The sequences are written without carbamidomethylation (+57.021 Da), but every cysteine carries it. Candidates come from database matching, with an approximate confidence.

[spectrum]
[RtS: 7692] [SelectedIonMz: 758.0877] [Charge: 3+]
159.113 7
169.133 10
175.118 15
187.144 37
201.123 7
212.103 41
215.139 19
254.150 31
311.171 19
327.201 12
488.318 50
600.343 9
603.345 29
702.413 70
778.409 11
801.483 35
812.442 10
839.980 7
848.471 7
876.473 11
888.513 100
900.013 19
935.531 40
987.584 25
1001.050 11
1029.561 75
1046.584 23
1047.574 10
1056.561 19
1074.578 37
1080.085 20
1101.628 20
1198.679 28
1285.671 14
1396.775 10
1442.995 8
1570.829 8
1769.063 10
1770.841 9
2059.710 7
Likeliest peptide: LTGMAFRVPTPNVSVVDLTVR
Probability correct: 0.99
Modifications: none | Monoisotopic mass: 2271.2409 Da | Mass error: +0.2 ppm | Bonds covered: 15 of 20 | Protein match: Glyceraldehyde-3-phosphate dehydrogenase (GAPDH, A0A671X8D7)
Marked peaks:
- 175.118: y1
- 488.318: y4
- 603.345: y5
- 702.413: y6
- 801.483: y7
- 888.513: y8
- 987.584: y9
- 1101.628: y10
- 1198.679: y11
- 1396.775: y13
- 900.013: y16^2
- 935.531: y17^2
- 1001.050: y18^2
- 1029.561: y19^2
- 1080.085: y20^2
- 215.139: b2
- 876.473: b8
- 1074.578: b10
- 1285.671: b12
- 1570.829: b15
- 254.150: b3-H2O
- 1056.561: b10-H2O
- 187.144: a2
- 1046.584: a10
- 201.123: TV internal
- 212.103: PN internal
- 311.171: PNV internal

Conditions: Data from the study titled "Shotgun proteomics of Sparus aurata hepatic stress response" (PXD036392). The material is from Sparus aurata. Proteins were digested with trypsin. Acquisition instrument: Q Exactive.